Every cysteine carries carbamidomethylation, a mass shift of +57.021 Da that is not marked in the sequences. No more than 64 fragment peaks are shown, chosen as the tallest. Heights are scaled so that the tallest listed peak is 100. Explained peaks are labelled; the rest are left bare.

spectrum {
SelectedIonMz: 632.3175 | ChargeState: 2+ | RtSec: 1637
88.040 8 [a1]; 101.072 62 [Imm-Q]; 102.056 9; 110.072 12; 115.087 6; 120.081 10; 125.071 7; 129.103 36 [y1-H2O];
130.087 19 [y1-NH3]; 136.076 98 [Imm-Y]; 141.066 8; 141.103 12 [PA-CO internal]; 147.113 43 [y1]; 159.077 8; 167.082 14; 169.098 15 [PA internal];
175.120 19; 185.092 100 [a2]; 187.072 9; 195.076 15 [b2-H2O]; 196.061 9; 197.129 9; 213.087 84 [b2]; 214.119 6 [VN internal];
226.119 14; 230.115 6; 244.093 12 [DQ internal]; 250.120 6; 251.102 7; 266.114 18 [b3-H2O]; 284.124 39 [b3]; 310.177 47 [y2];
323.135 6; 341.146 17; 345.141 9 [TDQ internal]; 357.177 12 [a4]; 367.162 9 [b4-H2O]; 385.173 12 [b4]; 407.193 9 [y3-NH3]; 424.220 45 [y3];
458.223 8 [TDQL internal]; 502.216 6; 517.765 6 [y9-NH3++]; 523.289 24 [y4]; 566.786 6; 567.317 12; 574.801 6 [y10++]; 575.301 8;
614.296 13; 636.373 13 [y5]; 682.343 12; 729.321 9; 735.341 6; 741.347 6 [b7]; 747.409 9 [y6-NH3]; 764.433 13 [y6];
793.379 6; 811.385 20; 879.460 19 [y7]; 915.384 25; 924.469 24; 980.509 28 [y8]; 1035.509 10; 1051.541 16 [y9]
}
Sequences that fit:
1) DPATDQLVNYK | 0.99
Mods: none; Theoretical neutral mass: 1262.6143 Da; Precursor mass error: +4.9 ppm; Intensity explained: 72%; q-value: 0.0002; Observed mass: 1262.620 Da

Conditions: The protease here was trypsin. MS used: Q Exactive HF.